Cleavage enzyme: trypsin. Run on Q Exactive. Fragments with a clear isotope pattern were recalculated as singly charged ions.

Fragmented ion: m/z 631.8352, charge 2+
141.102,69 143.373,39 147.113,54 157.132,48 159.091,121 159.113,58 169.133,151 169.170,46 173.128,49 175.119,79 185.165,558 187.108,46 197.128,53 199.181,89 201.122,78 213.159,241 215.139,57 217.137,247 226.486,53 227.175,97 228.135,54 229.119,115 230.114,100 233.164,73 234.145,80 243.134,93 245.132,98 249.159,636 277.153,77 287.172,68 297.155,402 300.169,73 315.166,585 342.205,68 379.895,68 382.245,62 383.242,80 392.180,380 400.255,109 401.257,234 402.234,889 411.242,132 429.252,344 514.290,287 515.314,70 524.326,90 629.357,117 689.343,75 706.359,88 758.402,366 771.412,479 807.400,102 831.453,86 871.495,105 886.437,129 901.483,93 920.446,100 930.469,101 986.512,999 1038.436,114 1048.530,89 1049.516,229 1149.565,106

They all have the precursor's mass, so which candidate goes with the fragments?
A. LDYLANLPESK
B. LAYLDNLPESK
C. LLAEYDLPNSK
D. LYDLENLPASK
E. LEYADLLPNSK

Option D. Matched b and y ions: 7 for A, 3 for B, 4 for C, 11 for D and 4 for E.

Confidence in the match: 99%
Annotation: y(1) at 147.113 | y(2) at 234.145 | a(2) at 249.159 | b(2) at 277.153 | y(3)-H2O at 287.172 | b(3) at 392.180 | y(4) at 402.234 | y(5) at 515.314 | y(6) at 629.357 | y(7) at 758.402 | y(8) at 871.495 | y(9) at 986.512 | y(10) at 1149.565